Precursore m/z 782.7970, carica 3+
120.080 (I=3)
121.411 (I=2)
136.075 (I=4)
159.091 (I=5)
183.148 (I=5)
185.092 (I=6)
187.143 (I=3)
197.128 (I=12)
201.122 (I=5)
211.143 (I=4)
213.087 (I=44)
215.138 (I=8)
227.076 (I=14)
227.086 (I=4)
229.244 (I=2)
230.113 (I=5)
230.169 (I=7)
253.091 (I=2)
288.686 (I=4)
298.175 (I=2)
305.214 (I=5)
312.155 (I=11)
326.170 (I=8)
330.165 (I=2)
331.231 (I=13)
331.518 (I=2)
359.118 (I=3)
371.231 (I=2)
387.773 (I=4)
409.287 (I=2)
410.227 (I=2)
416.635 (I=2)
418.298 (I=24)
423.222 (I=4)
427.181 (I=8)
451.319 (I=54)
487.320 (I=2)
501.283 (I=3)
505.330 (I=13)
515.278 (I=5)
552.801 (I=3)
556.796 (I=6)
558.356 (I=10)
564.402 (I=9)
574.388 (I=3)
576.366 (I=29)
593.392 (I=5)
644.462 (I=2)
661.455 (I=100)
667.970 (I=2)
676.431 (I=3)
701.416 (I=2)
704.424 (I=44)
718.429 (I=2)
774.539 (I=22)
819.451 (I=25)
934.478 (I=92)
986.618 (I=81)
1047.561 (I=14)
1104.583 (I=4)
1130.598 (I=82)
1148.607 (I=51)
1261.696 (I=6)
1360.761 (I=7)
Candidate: (tmtpro)-ISAQDDLTLVPDLPLK(tmtpro)
Conf.: very strong
Precursor mass error: -0.5 ppm
Explained intensity: 88%
Bonds covered: 14 of 15
Measured neutral mass: 2345.369 Da
Order not fixed by the main ion series: P11-D12
Ions assigned: 451.319 (y1 +K(tmtpro)), 564.402 (y2 +L), 661.455 (y3 +P), 331.231 (y3 2+), 774.539 (y4 +L), 387.773 (y4 2+), 986.618 (y6 +PD), 418.298 (b1 +(tmtpro)-I), 505.330 (b2 +S), 576.366 (b3 +A), 704.424 (b4 +Q), 819.451 (b5 +D), 934.478 (b6 +D), 1047.561 (b7 +L), 1148.607 (b8 +T), 1261.696 (b9 +L), 1360.761 (b10 +V), 487.320 (b2-H2O), 558.356 (b3-H2O), 1130.598 (b8-H2O), 676.431 (a4), 183.148 (internal LP-CO), 185.092 (internal PD-CO), 187.143 (internal LT-CO), 197.128 (internal VP), 211.143 (internal LP), 213.087 (internal PD), 215.138 (internal LT), 312.155 (internal VPD), 326.170 (internal PDL), 330.165 (internal DLT), 359.118 (internal QDD), 423.222 (internal PDLP), 305.214 (tag ion)

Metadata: Peptides were generated by digestion with trypsin. The mass spectrometer used for acquisition was Orbitrap Exploris 480. The software merged each recognised isotope cluster into one peak at charge 1.